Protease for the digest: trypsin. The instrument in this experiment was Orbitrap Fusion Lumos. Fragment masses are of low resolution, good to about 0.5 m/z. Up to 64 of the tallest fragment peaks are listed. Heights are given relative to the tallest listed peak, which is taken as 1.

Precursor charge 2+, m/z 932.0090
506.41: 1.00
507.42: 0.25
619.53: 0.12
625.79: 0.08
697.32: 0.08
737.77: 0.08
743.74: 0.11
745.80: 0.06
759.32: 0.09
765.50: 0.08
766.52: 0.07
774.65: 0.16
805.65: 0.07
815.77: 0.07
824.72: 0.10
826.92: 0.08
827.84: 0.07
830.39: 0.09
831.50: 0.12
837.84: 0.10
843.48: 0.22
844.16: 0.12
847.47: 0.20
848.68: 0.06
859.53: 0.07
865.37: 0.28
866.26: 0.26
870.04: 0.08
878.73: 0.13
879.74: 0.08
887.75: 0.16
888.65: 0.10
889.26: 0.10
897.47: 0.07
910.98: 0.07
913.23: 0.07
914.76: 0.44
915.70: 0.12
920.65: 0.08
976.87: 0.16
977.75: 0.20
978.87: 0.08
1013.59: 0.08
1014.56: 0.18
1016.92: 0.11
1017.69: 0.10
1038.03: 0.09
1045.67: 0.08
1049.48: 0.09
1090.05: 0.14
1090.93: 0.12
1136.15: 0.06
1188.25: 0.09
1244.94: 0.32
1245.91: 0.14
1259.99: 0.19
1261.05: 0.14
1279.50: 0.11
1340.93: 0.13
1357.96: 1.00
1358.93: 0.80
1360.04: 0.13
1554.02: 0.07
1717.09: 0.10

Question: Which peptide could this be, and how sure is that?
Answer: {"DFDLLGLLEDLLPVYK": "99%"}

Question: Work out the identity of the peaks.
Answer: y4 506.41; y5 619.53; y8 976.87; y9 1090.05; y11 1259.99; y13 2+ 743.74; b7 774.65; b8 887.75; b9 1016.92; b11 1244.94; b12 1357.96; b14 1554.02; b15 1717.09; y4 isotope 507.42; b8 isotope 888.65; y9 isotope 1090.93; b11 isotope 1245.91; y11 isotope 1261.05; b12 isotope 1358.93

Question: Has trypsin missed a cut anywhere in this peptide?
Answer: There are none.

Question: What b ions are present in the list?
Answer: b7, b8, b9, b11, b12, b14 and b15.